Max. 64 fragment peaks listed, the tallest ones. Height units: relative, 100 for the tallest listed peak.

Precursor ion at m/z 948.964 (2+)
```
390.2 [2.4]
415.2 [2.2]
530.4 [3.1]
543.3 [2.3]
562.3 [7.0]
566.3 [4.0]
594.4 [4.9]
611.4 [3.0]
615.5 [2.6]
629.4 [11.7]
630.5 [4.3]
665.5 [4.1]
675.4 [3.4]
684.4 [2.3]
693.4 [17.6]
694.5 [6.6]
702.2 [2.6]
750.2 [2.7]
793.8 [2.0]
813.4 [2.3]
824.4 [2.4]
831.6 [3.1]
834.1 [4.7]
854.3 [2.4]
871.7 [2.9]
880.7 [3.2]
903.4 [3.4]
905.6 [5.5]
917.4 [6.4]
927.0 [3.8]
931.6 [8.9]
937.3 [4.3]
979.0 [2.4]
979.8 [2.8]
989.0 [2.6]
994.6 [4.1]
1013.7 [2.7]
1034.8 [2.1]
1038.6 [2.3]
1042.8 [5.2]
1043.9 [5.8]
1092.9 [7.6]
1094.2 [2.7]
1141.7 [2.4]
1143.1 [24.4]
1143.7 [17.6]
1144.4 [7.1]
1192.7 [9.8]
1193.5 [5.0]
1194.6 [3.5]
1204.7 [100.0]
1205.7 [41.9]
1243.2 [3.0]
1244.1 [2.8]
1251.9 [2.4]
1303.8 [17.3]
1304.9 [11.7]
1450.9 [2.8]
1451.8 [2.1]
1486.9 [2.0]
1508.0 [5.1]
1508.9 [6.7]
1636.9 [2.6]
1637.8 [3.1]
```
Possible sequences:
- M[+15.9949]LEGFVPIYESTVMEK[+8.0142] (almost certain)
Modified residues: oxidation on M1 and a heavy SILAC label on K16
Molecular formula: C79[13C]6H133N15[15N]2O27S2
Bonds covered: 9 of 15
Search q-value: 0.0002
Source protein: Glutamyl-tRNA(Gln) amidotransferase subunit A (gatA, A6QIC8)
Taxon: Staphylococcus aureus
Labelled peaks: 390.2 b3, 415.2 y3, 566.3 a5, 594.4 b5, 615.5 y5, 665.5 a6, 675.4 b6-H2O, 684.4 y6-H2O, 693.4 b6, 694.5 b6 13C, 813.4 y7-H2O, 831.6 y7, 903.4 b8, 994.6 y8, 1038.6 a9, 1204.7 y10, 1205.7 y10 13C, 1303.8 y11, 1304.9 y11 13C, 1450.9 y12, 1451.8 y12 13C, 1636.9 y14, 1637.8 y14 13C

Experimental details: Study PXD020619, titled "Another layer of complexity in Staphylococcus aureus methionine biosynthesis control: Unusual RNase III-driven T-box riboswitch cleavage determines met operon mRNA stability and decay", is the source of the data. The sample originates from Staphylococcus aureus subsp. aureus str. Newman. Conditions of this sample: strain: Newman; material: cells; medium: chemically defined medium without methionine; treatment: methionine addition after methionine deprivation; dose: 10 mM methionine. Digestion of the proteins employed trypsin. Fragment tolerance: 0.5 m/z.